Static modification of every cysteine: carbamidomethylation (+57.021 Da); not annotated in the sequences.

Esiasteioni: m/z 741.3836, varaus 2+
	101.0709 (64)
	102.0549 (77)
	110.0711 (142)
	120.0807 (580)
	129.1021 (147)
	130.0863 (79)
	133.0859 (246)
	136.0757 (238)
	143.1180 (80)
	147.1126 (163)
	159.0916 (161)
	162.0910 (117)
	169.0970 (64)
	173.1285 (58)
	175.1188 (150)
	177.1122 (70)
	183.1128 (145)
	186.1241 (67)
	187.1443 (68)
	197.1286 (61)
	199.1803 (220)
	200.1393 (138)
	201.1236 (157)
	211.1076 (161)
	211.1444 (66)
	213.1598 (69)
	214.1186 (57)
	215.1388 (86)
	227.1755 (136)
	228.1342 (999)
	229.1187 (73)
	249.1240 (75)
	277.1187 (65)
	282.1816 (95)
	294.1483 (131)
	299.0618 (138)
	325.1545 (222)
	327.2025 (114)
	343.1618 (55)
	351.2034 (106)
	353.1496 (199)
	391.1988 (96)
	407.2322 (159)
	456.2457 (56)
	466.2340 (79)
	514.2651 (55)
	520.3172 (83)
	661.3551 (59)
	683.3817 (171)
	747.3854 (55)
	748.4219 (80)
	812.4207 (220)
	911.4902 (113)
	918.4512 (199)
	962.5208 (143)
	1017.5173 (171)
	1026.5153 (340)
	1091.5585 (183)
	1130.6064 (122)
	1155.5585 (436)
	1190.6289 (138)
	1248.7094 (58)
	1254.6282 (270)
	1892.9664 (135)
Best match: LNVEDVEYLLM(+15.99)K (0.99)
Modified residues: oxidation on M11
Theoretical neutral mass: 1480.7483 Da
Precursor mass error: +2.9 ppm
Share of listed intensity explained: 57%
Bond coverage: 10 of 11
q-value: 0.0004
Annotated peaks: 147.1126 y1 | 294.1483 y2 | 407.2322 y3 | 520.3172 y4 | 683.3817 y5 | 812.4207 y6 | 911.4902 y7 | 1026.5153 y8 | 1155.5585 y9 | 1254.6282 y10 | 228.1342 b2 | 327.2025 b3 | 456.2457 b4 | 129.1021 y1-H2O | 130.0863 y1-NH3 | 277.1187 y2-NH3 | 748.4219 y6-CH4SO | 962.5208 y8-CH4SO | 1091.5585 y9-CH4SO | 1190.6289 y10-CH4SO | 211.1076 b2-NH3 | 200.1393 a2 | 186.1241 NV-CO internal | 199.1803 LL-CO internal | 201.1236 VE-CO internal | 214.1186 NV internal | 227.1755 LL internal | 229.1187 VE internal | 343.1618 NVE internal | 102.0549 immonium E | 136.0757 immonium Y

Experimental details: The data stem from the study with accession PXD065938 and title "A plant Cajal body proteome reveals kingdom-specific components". Sampled organism(s): Nicotiana benthamiana. Proteolysis: trypsin. The peak lists were processed by MaxQuant, which moves fragments of known charge to their 1+ m/z.